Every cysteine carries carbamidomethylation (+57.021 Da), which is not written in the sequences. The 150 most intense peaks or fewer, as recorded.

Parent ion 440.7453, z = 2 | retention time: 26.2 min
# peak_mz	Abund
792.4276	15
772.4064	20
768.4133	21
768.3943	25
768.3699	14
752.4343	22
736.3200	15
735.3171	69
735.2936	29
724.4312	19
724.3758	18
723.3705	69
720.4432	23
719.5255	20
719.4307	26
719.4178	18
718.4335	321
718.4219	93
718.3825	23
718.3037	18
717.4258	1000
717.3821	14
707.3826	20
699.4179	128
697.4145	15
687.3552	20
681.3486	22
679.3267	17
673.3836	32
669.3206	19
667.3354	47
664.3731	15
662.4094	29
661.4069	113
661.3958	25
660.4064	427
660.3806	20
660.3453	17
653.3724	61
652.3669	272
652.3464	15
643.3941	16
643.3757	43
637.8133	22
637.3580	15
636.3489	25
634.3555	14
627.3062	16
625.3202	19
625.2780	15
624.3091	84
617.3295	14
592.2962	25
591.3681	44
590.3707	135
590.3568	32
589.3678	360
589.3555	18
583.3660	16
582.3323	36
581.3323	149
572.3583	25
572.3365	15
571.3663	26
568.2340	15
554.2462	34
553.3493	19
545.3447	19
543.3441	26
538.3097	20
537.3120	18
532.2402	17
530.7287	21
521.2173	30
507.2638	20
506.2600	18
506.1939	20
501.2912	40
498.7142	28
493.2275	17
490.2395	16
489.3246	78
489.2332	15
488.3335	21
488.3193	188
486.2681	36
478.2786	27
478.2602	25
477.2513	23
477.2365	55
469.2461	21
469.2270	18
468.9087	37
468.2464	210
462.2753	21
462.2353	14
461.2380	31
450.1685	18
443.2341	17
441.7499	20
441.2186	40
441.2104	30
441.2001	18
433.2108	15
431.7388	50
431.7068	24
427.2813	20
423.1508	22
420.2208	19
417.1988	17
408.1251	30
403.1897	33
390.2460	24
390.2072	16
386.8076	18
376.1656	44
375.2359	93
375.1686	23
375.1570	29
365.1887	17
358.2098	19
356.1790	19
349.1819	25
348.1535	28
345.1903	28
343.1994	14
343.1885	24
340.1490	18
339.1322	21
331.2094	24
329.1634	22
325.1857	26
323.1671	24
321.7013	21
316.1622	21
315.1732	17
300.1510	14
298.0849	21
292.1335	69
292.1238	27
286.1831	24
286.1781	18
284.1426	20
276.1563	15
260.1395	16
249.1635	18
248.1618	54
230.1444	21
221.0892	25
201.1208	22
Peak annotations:
- 375.24: y3+ +VTR
- 488.32: y4+ +L
- 589.37: y5+ +T
- 660.41: y6+ +A
- 717.43: y7+ +G
- 221.09: b2+ +YG
- 292.13: b3+ +A
- 506.26: b5+ +TL
- 358.21: y3-NH3+
- 572.34: y5-NH3+
- 286.18: y5-H2O++
- 643.38: y6-NH3+
- 321.70: y6-H2O++
- 699.42: y7-H2O+
- 375.17: b4-H2O+
- 431.74: parent-H2O++
- 286.18: internal-ATL
- 343.20: internal-GATL
- 489.32: y4+ iso1
- 590.37: y5+ iso1
- 661.41: y6+ iso1
- 662.41: y6+ iso2
Match: YGATLVTR (prob. 98%)
Modified residues: none
Molecular formula: C39H65N11O12
Precursor mass error: -6.1 ppm
From protein: Proteasome subunit alpha (NEF87_003031, A0ABY6HTK3)
Residues: 46-53
Organism: Candidatus Lokiarchaeum
Stretches of unproven order: V6-R8

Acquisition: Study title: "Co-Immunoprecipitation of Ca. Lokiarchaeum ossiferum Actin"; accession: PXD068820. This sample is of Candidatus Lokiarchaeum ossiferum origin. Sample conditions: material: formaldehyde-crosslinked cell lysate; treatment: IgG beads (control); extract: immunoprecipitation, on-bead digest. Enzymatic digestion was performed using trypsin. The instrument in this experiment was timsTOF HT.